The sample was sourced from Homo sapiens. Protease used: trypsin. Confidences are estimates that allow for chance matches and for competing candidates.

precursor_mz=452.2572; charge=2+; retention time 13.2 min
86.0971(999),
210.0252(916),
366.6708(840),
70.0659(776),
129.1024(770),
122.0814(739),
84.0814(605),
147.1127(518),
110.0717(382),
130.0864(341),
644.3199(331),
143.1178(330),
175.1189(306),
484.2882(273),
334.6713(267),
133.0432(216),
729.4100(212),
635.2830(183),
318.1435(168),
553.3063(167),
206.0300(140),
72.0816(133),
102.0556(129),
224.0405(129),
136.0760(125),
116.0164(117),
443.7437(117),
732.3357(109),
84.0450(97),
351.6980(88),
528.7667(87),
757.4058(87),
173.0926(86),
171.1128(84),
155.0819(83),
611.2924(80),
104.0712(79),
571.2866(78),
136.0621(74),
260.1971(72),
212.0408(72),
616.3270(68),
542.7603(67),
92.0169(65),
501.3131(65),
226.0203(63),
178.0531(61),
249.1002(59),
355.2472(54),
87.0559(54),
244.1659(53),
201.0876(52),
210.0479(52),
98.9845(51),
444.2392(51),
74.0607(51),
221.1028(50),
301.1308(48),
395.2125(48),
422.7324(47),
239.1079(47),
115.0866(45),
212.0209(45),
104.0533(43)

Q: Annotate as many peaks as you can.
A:
y1	147.1127
y2	260.1971
b3	355.2472
b4	484.2882
b5	644.3199
b6	757.4058
y1-H2O	129.1024
y1-NH3	130.0864
a5	616.3270
a6	729.4100
precursor-NH3++	443.7437
imm. V	72.0816
imm. E-H2O	84.0450
imm. K-NH3	84.0814
imm. L/I	86.0971
imm. E	102.0556
imm. C(cam)	133.0432

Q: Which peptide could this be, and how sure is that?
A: {"RVVEC(+57.02)IK": "90%"}